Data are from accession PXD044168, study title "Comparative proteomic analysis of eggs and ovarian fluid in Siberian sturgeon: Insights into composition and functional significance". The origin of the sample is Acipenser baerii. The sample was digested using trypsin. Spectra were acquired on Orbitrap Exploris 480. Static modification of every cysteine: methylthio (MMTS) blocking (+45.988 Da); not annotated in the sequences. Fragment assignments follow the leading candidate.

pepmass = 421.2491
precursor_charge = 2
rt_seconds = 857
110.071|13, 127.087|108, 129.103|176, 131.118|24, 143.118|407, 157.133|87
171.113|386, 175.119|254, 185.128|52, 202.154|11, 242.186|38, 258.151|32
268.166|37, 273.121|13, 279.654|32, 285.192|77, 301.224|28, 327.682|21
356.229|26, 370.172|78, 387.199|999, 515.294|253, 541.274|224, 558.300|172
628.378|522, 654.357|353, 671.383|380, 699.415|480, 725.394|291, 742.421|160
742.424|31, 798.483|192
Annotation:
175.119,y1
387.199,y3
558.300,y4
279.654,y4++
671.383,y5
742.421,y6
171.113,b2
273.121,y2-NH3
370.172,y3-NH3
541.274,y4-NH3
654.357,y5-NH3
327.682,y5-NH3++
725.394,y6-NH3
268.166,b5-NH3++
143.118,a2
157.133,internal AL-CO
185.128,internal AL
285.192,internal LK(+43.01)
356.229,internal ALK(+43.01)
Proposed peptide: VALK(+43.01)PDR (confidence 0.90)
Formula: C36H64N12O11 | Theoretical neutral mass: 840.4818 Da | Backbone bonds with an ion: 5 of 6 | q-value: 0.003 | From protein: Vitellogenin (EOD39_12989, A0A662YPP2) | Observed mass: 840.484 Da | Order taken from the database: P5-D6